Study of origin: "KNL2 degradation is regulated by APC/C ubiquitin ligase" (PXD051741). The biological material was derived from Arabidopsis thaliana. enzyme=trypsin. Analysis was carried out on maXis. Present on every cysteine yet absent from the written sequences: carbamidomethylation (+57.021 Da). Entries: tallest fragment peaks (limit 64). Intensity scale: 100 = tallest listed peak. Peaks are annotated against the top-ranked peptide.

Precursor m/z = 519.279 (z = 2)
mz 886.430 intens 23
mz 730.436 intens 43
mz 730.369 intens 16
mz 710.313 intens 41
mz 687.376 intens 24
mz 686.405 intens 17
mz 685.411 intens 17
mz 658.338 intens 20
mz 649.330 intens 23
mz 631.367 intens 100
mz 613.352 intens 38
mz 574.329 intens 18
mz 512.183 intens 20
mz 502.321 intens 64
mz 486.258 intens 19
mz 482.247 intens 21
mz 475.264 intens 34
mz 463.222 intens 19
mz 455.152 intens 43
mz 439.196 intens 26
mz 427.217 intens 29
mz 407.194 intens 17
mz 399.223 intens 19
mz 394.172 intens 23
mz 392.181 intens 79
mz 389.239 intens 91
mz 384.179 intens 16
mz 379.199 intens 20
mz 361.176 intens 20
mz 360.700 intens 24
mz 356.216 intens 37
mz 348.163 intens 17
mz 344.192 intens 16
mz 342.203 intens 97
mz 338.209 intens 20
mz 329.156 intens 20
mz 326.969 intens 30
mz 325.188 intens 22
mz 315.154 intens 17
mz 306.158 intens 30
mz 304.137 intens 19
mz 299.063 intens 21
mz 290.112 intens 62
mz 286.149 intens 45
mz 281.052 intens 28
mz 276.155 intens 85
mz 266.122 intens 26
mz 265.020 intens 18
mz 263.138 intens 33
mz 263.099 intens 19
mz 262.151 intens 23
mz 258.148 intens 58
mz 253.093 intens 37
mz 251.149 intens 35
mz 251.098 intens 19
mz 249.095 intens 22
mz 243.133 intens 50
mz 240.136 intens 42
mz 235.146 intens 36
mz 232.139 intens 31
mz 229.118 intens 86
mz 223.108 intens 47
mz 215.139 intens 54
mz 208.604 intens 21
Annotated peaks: y2-H2O+ = 258.148, y2+ = 276.155, b3-H2O+ = 290.112, int. EIL-H2O = 338.209, int. VEI = 342.203, int. EIL = 356.216, a4+ = 379.199, y3+ = 389.239, int. YVE = 392.181, b4+ = 407.194, y8-NH3++ = 482.247, y4+ = 502.321, y5-H2O+ = 613.352, y5+ = 631.367, b6+ = 649.330, y6+ = 730.436
Match: GSYVEILEK (99%)
PTMs: none
Chemical formula: C47H76N10O16
Monoisotopic mass: 1036.5441 Da
Intensity explained: 39%
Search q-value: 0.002
Neutral mass: 1036.543 Da
Residues whose order the peaks leave open: G1-Y3, E8-K9